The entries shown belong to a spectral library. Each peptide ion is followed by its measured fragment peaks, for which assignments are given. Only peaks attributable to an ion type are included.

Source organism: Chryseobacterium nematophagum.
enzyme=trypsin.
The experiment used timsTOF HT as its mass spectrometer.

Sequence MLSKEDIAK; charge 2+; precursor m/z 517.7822
#1 358.162;6.4 EDI internal
#2 429.197;10.6 EDIA internal
#3 452.264;18.8 y8++
#4 557.301;4.3 y5-H2O
#5 575.300;13.8 y5
#6 686.380;8.1 y6-NH3
#7 703.405;8.7 y6
#8 704.325;7.9 b6
#9 773.419;4.5 y7-NH3
#10 789.424;6.7 a7
#11 790.435;100.0 y7
#12 817.417;7.8 b7
#13 903.519;14.3 y8
Confidence: 99%

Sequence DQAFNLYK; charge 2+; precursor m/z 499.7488
#1 244.094;11.9 b2
#2 378.212;13.7 y6++
#3 423.265;14.1 y3
#4 537.301;34.3 y4
#5 684.360;16.2 y5
#6 755.408;100.0 y6
#7 866.444;17.8 y7-NH3
Confidence: 95%

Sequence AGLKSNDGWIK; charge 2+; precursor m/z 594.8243
#1 446.276;1.8 y3
#2 457.281;1.6 b5
#3 473.177;1.1 NDGW internal
#4 474.253;4.7 y8++
#5 503.298;6.6 y4
#6 559.304;3.8 y10++
#7 571.320;1.9 b6
#8 585.813;5.0 prec-H2O++
#9 686.348;5.3 b7
#10 732.370;5.2 y6
#11 743.366;6.3 b8
#12 801.399;1.8 y7-H2O
#13 819.401;29.4 y7
#14 901.448;4.3 a9
#15 912.423;1.1 b9-NH3
#16 929.444;7.3 b9
#17 947.494;18.8 y8
#18 1042.533;3.5 b10
#19 1060.573;5.8 y9
#20 1188.640;100.0 prec
Confidence: 99%

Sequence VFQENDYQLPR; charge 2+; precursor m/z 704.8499
#1 219.150;8.1 a2
#2 272.171;43.9 y2
#3 375.204;23.0 b3
#4 385.256;45.3 y3
#5 504.253;7.5 b4
#6 513.315;32.2 y4
#7 581.781;18.6 y9++
#8 582.280;20.2 y9++ 13C
#9 646.309;21.7 y10-H2O++
#10 646.799;11.0 y10-NH3++
#11 676.380;86.8 y5
#12 733.319;9.3 b6
#13 791.405;56.9 y6
#14 896.390;7.9 b7
#15 905.449;64.1 y7
#16 1016.479;13.3 y8-H2O
#17 1034.492;85.2 y8
#18 1144.536;100.0 y9-H2O
#19 1145.528;37.8 y9-NH3
#20 1162.552;97.4 y9
#21 1309.623;46.1 y10
Confidence: 99%